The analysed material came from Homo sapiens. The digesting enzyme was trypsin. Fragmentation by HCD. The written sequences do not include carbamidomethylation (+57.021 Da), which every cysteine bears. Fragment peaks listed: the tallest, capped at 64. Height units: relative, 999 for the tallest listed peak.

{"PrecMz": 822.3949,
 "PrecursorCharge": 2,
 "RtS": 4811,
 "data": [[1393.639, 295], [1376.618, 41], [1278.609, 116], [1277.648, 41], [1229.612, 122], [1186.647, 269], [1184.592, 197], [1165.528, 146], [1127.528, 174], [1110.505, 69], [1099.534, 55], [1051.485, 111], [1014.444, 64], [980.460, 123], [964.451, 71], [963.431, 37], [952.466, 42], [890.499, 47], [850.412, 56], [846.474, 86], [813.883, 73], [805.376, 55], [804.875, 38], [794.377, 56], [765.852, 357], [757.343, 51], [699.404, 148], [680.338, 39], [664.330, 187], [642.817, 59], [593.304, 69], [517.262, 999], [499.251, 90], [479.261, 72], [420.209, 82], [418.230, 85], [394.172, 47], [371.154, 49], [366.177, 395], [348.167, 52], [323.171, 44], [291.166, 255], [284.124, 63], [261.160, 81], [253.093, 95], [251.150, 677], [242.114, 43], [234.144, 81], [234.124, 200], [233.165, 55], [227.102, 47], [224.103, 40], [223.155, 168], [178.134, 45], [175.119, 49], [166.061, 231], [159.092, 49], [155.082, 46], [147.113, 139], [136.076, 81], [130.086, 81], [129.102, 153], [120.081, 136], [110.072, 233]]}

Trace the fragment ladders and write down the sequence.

The precursor's neutral mass is 1642.775 Da, given m/z 822.3949 and charge 2+.

From a start of water plus a proton (19.018), the y ions read from the C-terminal end:
y1 147.113: +128.095 = K
y2 234.144: +87.031 = S
y3 291.166: +57.022 = G
y4 420.209: +129.043 = E
y5 517.262: +97.053 = P
y6 664.330: +147.068 = F
y7 850.412: +186.082 = W
y8 964.451: +114.039 = N
y9 1051.485: +87.034 = S
y10 1165.528: +114.043 = N
y11 1278.609: +113.081 = L/I
y12 1393.639: +115.030 = a mass that would fit D
Whole peptide (MH+) minus the last y ion: 250.14 = possibly H + L/I

b series, N-terminal end first, starting from the mass of a proton (1.007):
b2 251.150: +250.143 = possibly H + L/I
b3 366.177: +115.027 = a mass that would fit D
b4 479.261: +113.084 = L/I
b5 593.304: +114.043 = N
b6 680.338: +87.034 = S
b7 794.377: +114.039 = N
b8 980.460: +186.083 = W
b9 1127.528: +147.068 = F

Partial sequence: {250.143}{115.027}LNSNWFPEGSK. I and L are not distinguished.

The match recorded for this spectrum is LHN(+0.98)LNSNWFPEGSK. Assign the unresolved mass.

- LH: calculated 250.143, observed 250.143
- N(+0.98): calculated 115.027, observed 115.027
Peptide mass: 1642.774 Da (calculated).

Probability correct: 99%
Peak identities: 147.113 = y1; 234.144 = y2; 291.166 = y3; 420.209 = y4; 517.262 = y5; 664.330 = y6; 850.412 = y7; 964.451 = y8; 1051.485 = y9; 1165.528 = y10; 1278.609 = y11; 1393.639 = y12; 765.852 = y13^2; 251.150 = b2; 366.177 = b3; 479.261 = b4; 593.304 = b5; 680.338 = b6; 794.377 = b7; 980.460 = b8; 1127.528 = b9; 129.102 = y1-H2O; 130.086 = y1-NH3; 499.251 = y5-H2O; 1376.618 = y12-NH3; 757.343 = y13-NH3^2; 348.167 = b3-H2O; 963.431 = b8-NH3; 1110.505 = b9-NH3; 223.155 = a2; 952.466 = a8; 1099.534 = a9; 813.883 = p-NH3^2; 227.102 = int. PE; 253.093 = int. HN(+0.98); 284.124 = int. PEG; 371.154 = int. PEGS; 110.072 = immonium H; 120.081 = immonium F; 159.092 = immonium W